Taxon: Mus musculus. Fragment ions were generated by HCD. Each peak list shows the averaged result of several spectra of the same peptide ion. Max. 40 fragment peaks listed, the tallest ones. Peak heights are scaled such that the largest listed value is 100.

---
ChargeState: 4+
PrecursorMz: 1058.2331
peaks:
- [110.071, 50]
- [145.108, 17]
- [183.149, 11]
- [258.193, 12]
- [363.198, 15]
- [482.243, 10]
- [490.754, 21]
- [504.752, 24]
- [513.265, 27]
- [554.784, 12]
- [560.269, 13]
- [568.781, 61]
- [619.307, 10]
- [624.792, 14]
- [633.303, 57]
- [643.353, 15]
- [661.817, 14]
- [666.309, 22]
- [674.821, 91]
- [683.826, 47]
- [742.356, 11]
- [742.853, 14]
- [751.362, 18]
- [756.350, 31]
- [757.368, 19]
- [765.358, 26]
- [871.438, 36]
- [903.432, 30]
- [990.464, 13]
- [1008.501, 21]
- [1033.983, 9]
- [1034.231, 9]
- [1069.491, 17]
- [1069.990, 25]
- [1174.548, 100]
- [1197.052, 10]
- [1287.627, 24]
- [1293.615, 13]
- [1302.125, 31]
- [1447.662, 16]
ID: (itraq4)-LQQENNHQETYPLSVS(ph)PVENNHC(cam)LPSSPWQESTR
Assignment confidence: more likely than not
Not ruled out: (itraq4)-LQQENNHQETYPLS(ph)VSPVENNHC(cam)LPSSPWQESTR (less likely)
These differ only in where the modification sits.
Protein: Transcription factor ETV6 (Etv6, P97360); Species: Mus musculus
Ion assignments, assuming the first:
imm. H: 110.071
intact tag: 145.108
b1: 258.193
y3: 363.198
b7^2: 504.752
b8-NH3^2: 560.269
b8^2: 568.781
b9-NH3^2: 624.792
b9^2: 633.303
b4: 643.353
b10-H2O^2: 674.821
b10^2: 683.826
b11-H2O^2: 756.350
b11^2: 765.358
b6: 871.438
y7: 903.432
y8: 990.464
b7: 1008.501
y18^2: 1069.491
y18^2 13C: 1069.990
y10: 1174.548
y21-H3PO4^2: 1197.052
y11: 1287.627
y23-H3PO4^2: 1302.125
y12: 1447.662